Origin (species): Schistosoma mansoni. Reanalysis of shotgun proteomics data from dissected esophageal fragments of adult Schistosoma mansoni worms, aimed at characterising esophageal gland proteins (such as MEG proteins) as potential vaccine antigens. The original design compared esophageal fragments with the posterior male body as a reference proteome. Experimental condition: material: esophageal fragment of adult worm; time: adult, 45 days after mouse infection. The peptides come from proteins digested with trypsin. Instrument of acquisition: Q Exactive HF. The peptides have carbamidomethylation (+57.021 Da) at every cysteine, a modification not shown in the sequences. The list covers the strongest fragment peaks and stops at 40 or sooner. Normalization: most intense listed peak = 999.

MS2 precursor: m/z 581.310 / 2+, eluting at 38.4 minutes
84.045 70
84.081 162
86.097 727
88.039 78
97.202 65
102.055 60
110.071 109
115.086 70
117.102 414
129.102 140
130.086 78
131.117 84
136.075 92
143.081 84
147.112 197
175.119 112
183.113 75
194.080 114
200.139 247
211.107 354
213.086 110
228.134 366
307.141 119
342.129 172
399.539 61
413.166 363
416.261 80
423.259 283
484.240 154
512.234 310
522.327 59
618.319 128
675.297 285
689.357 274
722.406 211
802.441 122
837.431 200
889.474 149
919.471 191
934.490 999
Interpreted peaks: 147.112: y1; 423.259: y3; 522.327: y4; 722.406: y6; 837.431: y7; 934.490: y8; 228.134: b2; 129.102: y1-H2O; 130.086: y1-NH3; 211.107: b2-NH3; 200.139: a2; 213.086: PD internal; 342.129: PDE internal; 413.166: PDEA internal; 512.234: PDEAV internal; 675.297: PDEAVY internal; 84.045: imm E-H2O; 84.081: imm K-NH3; 86.097: imm L/I; 88.039: imm D; 102.055: imm E; 136.075: imm Y
ID: VQPDEAVYIK
Certainty: confident, 99%
PTMs: none; Chemical formula: C53H84N12O17; Calculated mass: 1160.6077 Da; Intensity explained: 70%; Bonds covered: 6 of 9; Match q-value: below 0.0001; Protein's organism: Schistosoma mansoni; Measured neutral mass: 1160.605 Da; Order not shown by the fragments: V1-Q2, E5-A6, Y8-I9